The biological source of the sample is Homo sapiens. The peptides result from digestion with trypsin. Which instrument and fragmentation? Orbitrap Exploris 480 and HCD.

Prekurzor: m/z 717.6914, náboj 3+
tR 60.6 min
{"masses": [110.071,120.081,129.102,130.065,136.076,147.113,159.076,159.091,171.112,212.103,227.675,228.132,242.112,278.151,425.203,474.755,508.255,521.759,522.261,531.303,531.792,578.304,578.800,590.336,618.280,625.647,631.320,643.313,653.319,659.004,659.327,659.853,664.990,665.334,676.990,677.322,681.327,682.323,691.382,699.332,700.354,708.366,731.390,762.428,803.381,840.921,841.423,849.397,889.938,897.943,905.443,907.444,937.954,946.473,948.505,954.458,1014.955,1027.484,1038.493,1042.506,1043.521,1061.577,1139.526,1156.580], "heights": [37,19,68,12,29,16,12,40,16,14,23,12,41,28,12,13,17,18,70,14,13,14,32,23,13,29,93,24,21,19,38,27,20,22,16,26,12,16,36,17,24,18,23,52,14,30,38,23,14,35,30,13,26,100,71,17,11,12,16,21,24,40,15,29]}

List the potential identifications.
ASTPNGYDNGIIWATWKTR
Confidence: secure, 99%
Also possible: none

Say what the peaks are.
- imm. Y, 136.076
- b2, 159.076
- imm. W, 159.091
- b3-H2O, 242.112
- y7++, 474.755
- y8++, 531.303
- y4, 590.336
- y16+++, 631.320
- y5, 691.382
- y6, 762.428
- y14++, 840.921
- y14++ iso1, 841.423
- y15++, 897.943
- y16-NH3++, 937.954
- y16++, 946.473
- y7, 948.505
- y8, 1061.577